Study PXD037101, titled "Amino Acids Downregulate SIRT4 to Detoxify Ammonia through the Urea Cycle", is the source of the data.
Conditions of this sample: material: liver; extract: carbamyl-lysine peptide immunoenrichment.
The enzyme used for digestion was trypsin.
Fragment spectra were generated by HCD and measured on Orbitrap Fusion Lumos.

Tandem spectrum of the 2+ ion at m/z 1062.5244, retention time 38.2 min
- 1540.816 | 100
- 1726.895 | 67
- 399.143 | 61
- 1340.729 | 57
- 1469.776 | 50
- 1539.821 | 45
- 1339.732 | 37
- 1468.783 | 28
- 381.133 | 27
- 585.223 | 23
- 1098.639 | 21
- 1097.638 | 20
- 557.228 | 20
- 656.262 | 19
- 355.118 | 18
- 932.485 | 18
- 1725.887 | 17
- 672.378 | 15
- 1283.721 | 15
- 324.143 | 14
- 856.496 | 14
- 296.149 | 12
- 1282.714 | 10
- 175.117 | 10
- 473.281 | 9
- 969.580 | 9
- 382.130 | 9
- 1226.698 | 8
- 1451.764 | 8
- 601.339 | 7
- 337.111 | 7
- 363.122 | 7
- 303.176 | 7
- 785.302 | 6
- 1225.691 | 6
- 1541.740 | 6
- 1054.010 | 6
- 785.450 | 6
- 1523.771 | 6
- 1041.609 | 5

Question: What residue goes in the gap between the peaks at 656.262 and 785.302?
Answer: With a residue mass of 129.043, glutamate (E) matches the gap of 129.040.

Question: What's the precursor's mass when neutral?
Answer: (m/z − 1.00728) × 2 = 2123.034 Da.

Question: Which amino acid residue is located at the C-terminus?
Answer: Arginine (R)

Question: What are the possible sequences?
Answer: C(cam)THWAEGGQGALALAQAVQR
Conf.: secure

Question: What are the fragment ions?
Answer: 175.117 y1; 303.176 y2; 473.281 y4; 601.339 y5; 672.378 y6; 785.450 y7; 856.496 y8; 969.580 y9; 1097.638 y11; 1225.691 y12; 1282.714 y13; 1339.732 y14; 1468.783 y15; 1539.821 y16; 1725.887 y17; 399.143 b3; 585.223 b4; 656.262 b5; 785.302 b6; 1451.764 y15-NH3; 381.133 b3-H2O; 557.228 a4; 1054.010 precursor-NH3(2+); 296.149 internal-HW-CO; 324.143 internal-HW; 1098.639 y11 isotope; 1226.698 y12 isotope; 1283.721 y13 isotope; 1340.729 y14 isotope

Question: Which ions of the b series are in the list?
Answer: b3, b4, b5 and b6.